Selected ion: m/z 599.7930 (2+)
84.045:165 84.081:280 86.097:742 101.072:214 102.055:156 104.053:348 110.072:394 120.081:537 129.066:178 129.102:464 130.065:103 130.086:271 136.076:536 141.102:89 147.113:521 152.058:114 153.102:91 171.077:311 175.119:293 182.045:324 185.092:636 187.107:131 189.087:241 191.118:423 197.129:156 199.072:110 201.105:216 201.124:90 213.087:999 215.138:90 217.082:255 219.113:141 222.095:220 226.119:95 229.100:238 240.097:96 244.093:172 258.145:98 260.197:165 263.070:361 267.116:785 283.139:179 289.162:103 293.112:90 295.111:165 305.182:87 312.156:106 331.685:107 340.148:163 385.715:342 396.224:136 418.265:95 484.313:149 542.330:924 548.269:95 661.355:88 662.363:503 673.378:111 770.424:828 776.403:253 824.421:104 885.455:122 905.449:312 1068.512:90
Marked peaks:
147.113: y1 +K
260.197: y2 +I
542.330: y5 +PAN
770.424: y7 +PM
385.715: y7^2+
885.455: y8 +D
217.082: b2 +TD
129.102: y1-18
130.086: y1-17
199.072: b2-18
189.087: a2
283.139: internal PAN
396.224: internal PANI
84.081: imm K-17
86.097: imm L/I
104.053: imm M
Peptide: TDPDPMPANIK
How sure: 99%
PTMs: none; Molecular formula: C51H83N13O18S; Monoisotopic mass: 1197.5700 Da; Matched intensity: 35%; Bonds covered: 6 of 10; Protein match: Protein pat-12 (pat-12, Q95QA6); Position in protein: 253-263; Protein's organism: Caenorhabditis elegans; Neutral mass: 1197.571 Da

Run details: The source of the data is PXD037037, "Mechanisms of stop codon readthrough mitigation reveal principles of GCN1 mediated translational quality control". Species listed for the study: Caenorhabditis elegans and Homo sapiens. The digestion used trypsin. Fragment spectra were generated by HCD and measured on Q Exactive HF.